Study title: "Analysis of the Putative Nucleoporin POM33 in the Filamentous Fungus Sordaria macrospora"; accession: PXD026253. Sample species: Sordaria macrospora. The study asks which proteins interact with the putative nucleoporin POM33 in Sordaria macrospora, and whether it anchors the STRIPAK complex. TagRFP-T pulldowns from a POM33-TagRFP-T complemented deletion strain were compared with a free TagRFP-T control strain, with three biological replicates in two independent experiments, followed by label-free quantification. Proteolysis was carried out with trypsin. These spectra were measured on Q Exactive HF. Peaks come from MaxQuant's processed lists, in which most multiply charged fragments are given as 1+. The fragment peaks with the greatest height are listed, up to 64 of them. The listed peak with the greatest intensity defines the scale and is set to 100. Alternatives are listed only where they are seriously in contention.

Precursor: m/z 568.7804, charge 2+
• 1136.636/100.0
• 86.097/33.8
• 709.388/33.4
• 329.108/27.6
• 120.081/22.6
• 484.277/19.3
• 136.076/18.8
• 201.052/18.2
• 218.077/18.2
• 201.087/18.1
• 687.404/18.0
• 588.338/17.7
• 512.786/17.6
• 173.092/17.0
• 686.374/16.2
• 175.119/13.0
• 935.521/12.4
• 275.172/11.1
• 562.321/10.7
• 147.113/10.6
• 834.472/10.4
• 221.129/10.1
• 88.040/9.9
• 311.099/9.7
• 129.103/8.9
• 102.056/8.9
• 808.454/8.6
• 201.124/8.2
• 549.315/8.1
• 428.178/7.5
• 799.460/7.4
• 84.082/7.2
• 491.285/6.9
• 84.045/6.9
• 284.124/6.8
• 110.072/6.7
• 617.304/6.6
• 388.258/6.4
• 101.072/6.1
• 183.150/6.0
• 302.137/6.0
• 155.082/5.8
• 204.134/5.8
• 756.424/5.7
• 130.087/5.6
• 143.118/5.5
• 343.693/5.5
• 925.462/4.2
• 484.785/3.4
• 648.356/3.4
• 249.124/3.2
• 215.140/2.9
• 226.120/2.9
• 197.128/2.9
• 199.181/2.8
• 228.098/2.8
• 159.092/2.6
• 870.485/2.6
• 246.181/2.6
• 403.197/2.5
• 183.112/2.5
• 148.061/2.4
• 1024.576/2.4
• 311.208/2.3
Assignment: [Formyl]-GDQVFASSAVK
Est. probability: 85%
Molecular formula: C49H77N13O18; Theoretical neutral mass: 1135.5510 Da; Precursor mass error: -4.1 ppm; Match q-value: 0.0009; Protein: Plasma membrane ATPase (SMACR_02399, A0A8S8ZI81); Protein's organism: Sordaria macrospora; Measured neutral mass: 1135.546 Da; Stretches of unproven order: G1-D2, S7-A9
Ions assigned: 147.113 y1, 246.181 y2, 491.285 y5, 562.321 y6, 709.388 y7, 808.454 y8, 201.052 b2, 329.108 b3, 428.178 b4, 129.103 y1-H2O, 130.087 y1-NH3, 311.099 b3-H2O, 84.045 Q-NH3 immonium, 84.082 K-NH3 immonium, 88.040 D immonium, 101.072 Q immonium, 120.081 F immonium